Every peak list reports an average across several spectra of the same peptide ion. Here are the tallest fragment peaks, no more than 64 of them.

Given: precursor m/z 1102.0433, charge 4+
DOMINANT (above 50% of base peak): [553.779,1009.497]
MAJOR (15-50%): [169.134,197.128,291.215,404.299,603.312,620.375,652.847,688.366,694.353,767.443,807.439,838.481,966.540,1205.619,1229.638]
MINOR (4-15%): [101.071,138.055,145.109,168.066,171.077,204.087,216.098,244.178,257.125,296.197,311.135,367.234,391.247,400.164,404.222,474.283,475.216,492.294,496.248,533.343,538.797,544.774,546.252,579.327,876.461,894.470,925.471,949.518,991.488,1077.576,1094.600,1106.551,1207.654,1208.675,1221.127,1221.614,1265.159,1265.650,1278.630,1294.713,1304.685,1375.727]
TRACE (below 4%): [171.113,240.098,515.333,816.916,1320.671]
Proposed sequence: [+144.1021]-VFTSDISDPVVASTSQAPGMNLS[+79.9663]HSASSLSLQQAFSELK[+144.1021]
Estimated probability: 25%
Other contenders: [+144.1021]-VFTSDISDPVVASTSQAPGMNLSHS[+79.9663]ASSLSLQQAFSELK[+144.1021] (25%); [+144.1021]-VFTSDISDPVVASTSQAPGMNLSHSAS[+79.9663]SLSLQQAFSELK[+144.1021] (25%); [+144.1021]-VFTSDISDPVVASTSQAPGMNLSHSASS[+79.9663]LSLQQAFSELK[+144.1021] (20%)
Too few site-determining ions to place the modification firmly.
Source protein: Serine/threonine-protein kinase WNK1 (Wnk1, P83741)
Peaks accounted for (top candidate): [(101.071, "imm. Q"), (145.109, "intact tag"), (169.134, "int PV-CO"), (171.113, "int VA"), (197.128, "int PV"), (216.098, "int SQ"), (244.178, "b1"), (257.125, "int QQ"), (291.215, "y1"), (296.197, "int PVV"), (367.234, "int PVVA"), (391.247, "b2"), (400.164, "int PGMN"), (404.299, "y2"), (474.283, "b3-H2O"), (492.294, "b3"), (515.333, "y3-H2O"), (533.343, "y3"), (538.797, "y8-H2O++"), (579.327, "b4"), (620.375, "y4"), (694.353, "b5"), (767.443, "y5"), (807.439, "b6"), (838.481, "y6"), (894.470, "b7"), (949.518, "y7-NH3"), (966.540, "y7"), (991.488, "b8-H2O"), (1009.497, "b8"), (1094.600, "y8"), (1106.551, "b9"), (1205.619, "b10"), (1229.638, "y22-H3PO4++"), (1265.159, "y23-H3PO4++"), (1265.650, "y23-H3PO4++ isotope"), (1278.630, "y22++"), (1294.713, "y10"), (1304.685, "b11"), (1375.727, "b12")]

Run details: Derived from Mus musculus. Fragmentation | HCD.